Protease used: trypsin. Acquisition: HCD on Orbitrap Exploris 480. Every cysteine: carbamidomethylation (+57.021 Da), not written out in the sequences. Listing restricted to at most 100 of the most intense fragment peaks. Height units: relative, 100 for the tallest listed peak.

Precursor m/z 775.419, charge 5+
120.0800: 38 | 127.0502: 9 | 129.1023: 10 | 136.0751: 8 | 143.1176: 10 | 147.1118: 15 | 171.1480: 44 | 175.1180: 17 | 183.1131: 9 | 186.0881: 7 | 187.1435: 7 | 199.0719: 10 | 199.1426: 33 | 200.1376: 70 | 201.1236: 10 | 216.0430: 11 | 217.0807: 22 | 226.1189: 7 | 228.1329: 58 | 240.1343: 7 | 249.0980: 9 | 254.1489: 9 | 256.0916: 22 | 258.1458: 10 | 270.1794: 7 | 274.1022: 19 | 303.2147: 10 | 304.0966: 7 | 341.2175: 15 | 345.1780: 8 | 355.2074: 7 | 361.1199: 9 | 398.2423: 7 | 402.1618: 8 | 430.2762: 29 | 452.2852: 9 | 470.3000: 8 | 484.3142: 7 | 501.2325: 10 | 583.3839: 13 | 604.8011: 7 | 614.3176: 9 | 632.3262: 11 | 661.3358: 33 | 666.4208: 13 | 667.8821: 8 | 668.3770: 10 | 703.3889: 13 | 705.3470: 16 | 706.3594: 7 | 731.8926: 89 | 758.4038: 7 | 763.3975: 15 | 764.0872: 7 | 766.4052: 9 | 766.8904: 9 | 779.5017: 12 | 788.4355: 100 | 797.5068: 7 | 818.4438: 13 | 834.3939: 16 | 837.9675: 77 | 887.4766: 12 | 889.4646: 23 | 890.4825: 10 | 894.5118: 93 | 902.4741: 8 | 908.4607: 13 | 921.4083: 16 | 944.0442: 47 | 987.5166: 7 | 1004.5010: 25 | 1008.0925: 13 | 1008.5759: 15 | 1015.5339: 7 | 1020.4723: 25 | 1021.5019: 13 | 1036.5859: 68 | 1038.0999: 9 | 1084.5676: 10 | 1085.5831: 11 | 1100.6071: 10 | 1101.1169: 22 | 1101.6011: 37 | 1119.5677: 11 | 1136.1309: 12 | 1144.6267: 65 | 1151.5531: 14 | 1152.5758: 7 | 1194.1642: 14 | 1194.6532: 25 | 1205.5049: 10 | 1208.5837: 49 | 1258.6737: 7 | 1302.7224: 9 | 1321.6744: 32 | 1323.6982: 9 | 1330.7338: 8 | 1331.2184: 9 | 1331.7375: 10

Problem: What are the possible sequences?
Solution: VVASLLTLMDGIGSEVSEGQVLVLGATNRPHALDAALR (99%)

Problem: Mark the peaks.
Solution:
- y1, 175.12
- y4, 430.28
- y13++, 703.39
- y14++, 731.89
- y15++, 788.44
- y16++, 837.97
- y17++, 894.51
- y18++, 944.04
- y19++, 1008.09
- y20++, 1036.59
- y21++, 1101.12
- y22++, 1144.63
- y23++, 1194.16
- y24++, 1258.67
- y26++, 1330.73
- y26+++, 887.48
- b2, 199.14
- b3, 270.18
- b5, 470.30
- b6, 583.38
- b8, 797.51
- b11, 1100.61
- y22-NH3++, 1136.13
- b5-H2O, 452.29
- b7-H2O, 666.42
- b8-H2O, 779.50
- a2, 171.15
- int. SL-H2O, 183.11
- int. GQ, 186.09
- int. SE-H2O, 199.07
- int. QV-CO, 200.14
- int. SL, 201.12
- int. SE, 217.08
- int. QV, 228.13
- int. VAS-H2O, 240.13
- int. GSE-H2O, 256.09
- int. VAS, 258.15
- int. GSE, 274.10
- int. MDG, 304.10
- int. QVL, 341.22
- int. SEGQ, 402.16

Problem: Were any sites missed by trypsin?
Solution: It has none.

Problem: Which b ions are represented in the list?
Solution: b2, b3, b5, b6, b8 and b11.